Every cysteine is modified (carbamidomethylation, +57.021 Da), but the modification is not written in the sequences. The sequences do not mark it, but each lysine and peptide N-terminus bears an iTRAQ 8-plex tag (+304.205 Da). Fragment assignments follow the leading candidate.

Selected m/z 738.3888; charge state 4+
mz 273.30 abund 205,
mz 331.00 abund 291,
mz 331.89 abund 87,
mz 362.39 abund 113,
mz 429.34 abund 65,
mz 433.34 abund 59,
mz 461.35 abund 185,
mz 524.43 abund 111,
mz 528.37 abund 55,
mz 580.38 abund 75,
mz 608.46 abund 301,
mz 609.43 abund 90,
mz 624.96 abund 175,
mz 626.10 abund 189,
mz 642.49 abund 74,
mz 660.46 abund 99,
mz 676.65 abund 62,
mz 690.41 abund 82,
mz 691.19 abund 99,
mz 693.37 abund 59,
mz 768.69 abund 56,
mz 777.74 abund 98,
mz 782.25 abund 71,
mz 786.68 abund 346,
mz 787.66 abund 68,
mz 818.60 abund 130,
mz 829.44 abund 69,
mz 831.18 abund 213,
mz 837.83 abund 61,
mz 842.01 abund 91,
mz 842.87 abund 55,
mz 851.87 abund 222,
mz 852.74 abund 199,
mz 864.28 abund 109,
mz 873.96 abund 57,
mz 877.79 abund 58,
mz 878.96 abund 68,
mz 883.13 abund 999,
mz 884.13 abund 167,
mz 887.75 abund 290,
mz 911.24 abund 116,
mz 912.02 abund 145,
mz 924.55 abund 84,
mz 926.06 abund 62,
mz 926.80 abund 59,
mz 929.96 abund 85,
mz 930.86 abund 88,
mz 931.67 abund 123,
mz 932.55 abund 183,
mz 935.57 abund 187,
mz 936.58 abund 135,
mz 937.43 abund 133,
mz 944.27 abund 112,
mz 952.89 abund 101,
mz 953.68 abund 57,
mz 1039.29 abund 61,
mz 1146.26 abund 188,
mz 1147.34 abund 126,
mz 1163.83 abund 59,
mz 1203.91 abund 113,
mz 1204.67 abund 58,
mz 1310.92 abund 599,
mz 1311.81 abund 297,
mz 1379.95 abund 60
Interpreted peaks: 273.30 is y4 2+ | 660.46 is y5 +D | 331.00 is y5 2+ | 624.96 is y10 2+ | 786.68 is y13 2+ +PPE | 831.18 is y20 3+ | 362.39 is b1 +G | 461.35 is b2 +V | 608.46 is b3 +F | 818.60 is b5 +PL | 931.67 is b6 +L | 626.10 is b8 2+ +YR | 1379.95 is b9 +E | 690.41 is b9 2+ | 851.87 is b12 2+ +PPE | 887.75 is b13 2+ +A | 944.27 is b14 2+ +I | 1146.26 is b17 2+ +W[Dioxidation]AD | 1203.91 is b18 2+ +D | 1310.92 is b20 2+ +VD | 429.34 is y3-NH3 | 528.37 is y4-NH3 | 642.49 is y5-H2O | 829.44 is y7-NH3 | 842.01 is y14-H2O 2+ | 433.34 is a2 | 609.43 is b3 13C
Top candidate: GVFPLLYREPPEAIW[Dioxidation]ADDVDRR
Assignment confidence: 0.85
PTMs: dioxidation on W15
Chemical formula: C127[13C]7H204N35[15N]O39
Share of listed intensity explained: 50%
Cleavages seen: 13 of 21
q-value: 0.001
Protein: Pyruvate kinase PKLR (Pklr, P12928)
Neutral mass: 2949.526 Da
Residues the ladder does not order: P4-L5, Y7-R8, P10-E12, W15-D17, V19-D20

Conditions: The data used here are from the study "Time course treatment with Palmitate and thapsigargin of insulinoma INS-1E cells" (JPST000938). Species sampled: Rattus rattus. Digestion protease: trypsin. The measurements used LTQ Orbitrap Velos as the mass spectrometer and CID for fragmentation. Fragment m/z values are accurate only to about 0.5.